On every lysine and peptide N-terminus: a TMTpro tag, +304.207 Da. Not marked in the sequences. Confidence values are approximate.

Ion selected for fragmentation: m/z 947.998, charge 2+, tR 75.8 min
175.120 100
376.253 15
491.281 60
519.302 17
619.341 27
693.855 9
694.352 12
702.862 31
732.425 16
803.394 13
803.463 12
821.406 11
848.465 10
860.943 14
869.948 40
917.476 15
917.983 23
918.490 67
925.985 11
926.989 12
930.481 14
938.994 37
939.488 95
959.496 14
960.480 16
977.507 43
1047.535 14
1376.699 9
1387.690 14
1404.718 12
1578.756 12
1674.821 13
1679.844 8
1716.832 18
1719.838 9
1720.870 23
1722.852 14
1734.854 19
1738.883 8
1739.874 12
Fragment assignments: y1+ +R (175.12); y4+ +STR (519.30); y7+ +SLE (848.47); y8+ +E (977.51); y12+ (1404.72); y12++ (702.86); b1+ +A (376.25); b2+ +D (491.28); b3+ +Q (619.34); b4+ +L (732.43); b5+ +A (803.46); b6+ +D (918.49); b7+ +E (1047.54); b10+ +SLE (1376.70); b13+ +STR (1720.87); b13++ (860.94); y8-H2O+ (959.50); y8-NH3+ (960.48); y12-NH3+ (1387.69); y12-H2O++ (693.86); y12-NH3++ (694.35); parent-H2O++ (938.99); parent-NH3++ (939.49)
First choice: ADQLADESLESTRR
Assignment confidence: 99%
Competing matches: none
Calculated monoisotopic mass: 1893.9717 Da | Source protein: Synaptosomal-associated protein 25 (Snap25, P60879) | Location: 18-31 | Protein's organism: Mus musculus | Observed mass: 1893.981 Da

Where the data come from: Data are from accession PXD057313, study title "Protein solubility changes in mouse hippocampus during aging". In terms of species, the sample is from Mus musculus. Experimental condition: run type: fraction series; material: hippocampus; fraction: 20. Enzyme: trypsin. The instrument was Orbitrap Exploris 480, and the fragmentation method was HCD.